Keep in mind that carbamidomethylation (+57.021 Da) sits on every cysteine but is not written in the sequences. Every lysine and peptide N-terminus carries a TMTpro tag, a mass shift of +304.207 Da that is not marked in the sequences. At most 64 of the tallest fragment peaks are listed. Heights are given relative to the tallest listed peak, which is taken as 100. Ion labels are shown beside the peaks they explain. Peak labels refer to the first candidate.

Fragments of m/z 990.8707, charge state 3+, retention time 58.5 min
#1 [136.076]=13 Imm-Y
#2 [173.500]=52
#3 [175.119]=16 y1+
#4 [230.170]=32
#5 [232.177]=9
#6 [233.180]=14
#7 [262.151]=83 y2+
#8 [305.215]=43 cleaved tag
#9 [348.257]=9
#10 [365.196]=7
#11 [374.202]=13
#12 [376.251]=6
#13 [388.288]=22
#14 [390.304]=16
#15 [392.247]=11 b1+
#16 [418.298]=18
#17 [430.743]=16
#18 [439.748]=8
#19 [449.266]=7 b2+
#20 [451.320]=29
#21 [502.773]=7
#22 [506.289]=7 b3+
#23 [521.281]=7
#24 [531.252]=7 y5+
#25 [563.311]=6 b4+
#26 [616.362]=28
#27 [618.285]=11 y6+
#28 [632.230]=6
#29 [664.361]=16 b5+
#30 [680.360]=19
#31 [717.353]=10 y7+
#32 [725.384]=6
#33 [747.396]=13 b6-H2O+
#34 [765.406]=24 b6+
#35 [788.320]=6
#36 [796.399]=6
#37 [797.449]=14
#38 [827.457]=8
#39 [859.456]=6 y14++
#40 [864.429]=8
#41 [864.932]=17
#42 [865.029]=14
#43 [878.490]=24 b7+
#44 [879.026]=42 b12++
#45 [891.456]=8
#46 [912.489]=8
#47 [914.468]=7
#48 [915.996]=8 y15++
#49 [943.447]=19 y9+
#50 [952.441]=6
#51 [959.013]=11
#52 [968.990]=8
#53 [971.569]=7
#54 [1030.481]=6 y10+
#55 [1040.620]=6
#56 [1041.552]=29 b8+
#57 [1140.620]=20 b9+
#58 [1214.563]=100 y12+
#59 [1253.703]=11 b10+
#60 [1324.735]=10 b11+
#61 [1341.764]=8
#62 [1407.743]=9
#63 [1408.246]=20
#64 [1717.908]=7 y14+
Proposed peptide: SGGGTTLYVLAKPSSPEVSGPDSR 99%
Chemical formula: C117[13C]14H214N30[15N]4O43; Monoisotopic mass: 2969.5955 Da; Precursor error: -1.8 ppm; Matched intensity: 53%; Cleavages seen: 19 of 23; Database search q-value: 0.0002; Protein: Tyrosine-protein phosphatase non-receptor type substrate 1 (Sirpa, P97710); Measured neutral mass: 2969.590 Da; Residues whose order the peaks leave open: P13-S14, P16-E17, G20-D22

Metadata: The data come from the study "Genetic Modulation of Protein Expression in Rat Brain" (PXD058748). Taxonomy: Rattus norvegicus. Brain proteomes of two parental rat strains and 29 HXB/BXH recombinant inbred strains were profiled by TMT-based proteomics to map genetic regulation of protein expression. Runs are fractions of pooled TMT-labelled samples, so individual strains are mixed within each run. Digest: trypsin. Acquisition: HCD on Orbitrap Fusion.